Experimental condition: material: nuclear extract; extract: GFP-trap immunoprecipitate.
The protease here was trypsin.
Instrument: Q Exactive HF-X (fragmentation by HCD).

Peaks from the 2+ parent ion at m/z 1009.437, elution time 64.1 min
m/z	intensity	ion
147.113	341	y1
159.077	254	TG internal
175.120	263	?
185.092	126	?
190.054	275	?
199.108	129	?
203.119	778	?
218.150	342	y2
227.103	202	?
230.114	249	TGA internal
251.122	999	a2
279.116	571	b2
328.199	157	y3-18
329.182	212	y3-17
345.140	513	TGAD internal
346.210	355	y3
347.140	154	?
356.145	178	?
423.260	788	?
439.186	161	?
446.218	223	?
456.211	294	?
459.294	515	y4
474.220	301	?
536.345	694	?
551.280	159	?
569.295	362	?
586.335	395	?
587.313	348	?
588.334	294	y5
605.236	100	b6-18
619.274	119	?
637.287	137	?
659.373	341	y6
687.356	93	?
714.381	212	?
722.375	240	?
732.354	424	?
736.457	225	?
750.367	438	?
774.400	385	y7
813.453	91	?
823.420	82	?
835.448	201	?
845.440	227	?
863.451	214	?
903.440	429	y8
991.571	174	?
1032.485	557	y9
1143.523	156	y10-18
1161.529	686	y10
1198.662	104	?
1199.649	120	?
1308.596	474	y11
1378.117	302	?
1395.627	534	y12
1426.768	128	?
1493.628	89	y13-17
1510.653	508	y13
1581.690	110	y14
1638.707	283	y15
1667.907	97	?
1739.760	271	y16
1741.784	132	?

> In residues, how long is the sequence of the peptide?
Residues: 18.

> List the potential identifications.
FMTGADSFEEEDAELQAK
Conf.: 99%

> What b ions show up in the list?
b2.

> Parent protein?
Kinetochore protein NDC80 homolog (Ndc80, Q9D0F1), residues 236 to 253.